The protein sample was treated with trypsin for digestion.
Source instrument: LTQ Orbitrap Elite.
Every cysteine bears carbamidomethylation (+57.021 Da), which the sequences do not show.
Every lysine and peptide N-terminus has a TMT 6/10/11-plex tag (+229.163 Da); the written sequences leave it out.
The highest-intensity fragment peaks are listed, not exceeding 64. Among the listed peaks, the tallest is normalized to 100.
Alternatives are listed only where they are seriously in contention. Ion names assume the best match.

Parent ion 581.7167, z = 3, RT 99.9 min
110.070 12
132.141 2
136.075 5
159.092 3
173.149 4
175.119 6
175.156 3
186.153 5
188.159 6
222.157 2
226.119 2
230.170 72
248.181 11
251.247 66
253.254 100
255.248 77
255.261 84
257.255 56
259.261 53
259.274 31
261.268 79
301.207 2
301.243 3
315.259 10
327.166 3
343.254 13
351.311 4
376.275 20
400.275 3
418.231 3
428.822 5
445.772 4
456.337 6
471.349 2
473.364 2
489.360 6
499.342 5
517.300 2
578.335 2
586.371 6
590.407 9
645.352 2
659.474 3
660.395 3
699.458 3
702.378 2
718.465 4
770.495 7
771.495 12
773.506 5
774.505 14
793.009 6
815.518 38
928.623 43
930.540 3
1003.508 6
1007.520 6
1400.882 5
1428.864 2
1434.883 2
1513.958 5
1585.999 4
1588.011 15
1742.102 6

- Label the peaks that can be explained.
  [(376.275, "y1"), (489.360, "y2"), (590.407, "y3"), (718.465, "y4"), (815.518, "y5"), (930.540, "y6"), (1400.882, "y8"), (343.254, "b1"), (456.337, "b2"), (928.623, "b4"), (471.349, "y2-H2O"), (315.259, "a1"), (230.170, "intact tag")]

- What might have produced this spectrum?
  IIKDPQTLK, probability 0.99

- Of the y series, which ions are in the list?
  y1, y2, y3, y4, y5, y6 and y8.

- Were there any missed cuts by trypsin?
  1, after K3.

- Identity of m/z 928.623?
  At m/z 928.623: b4, corresponding to the first 4 residues (IIKD), charge 1+.

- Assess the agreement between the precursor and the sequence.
  That is an error of +0.5 ppm, since the calculated m/z is 581.7164.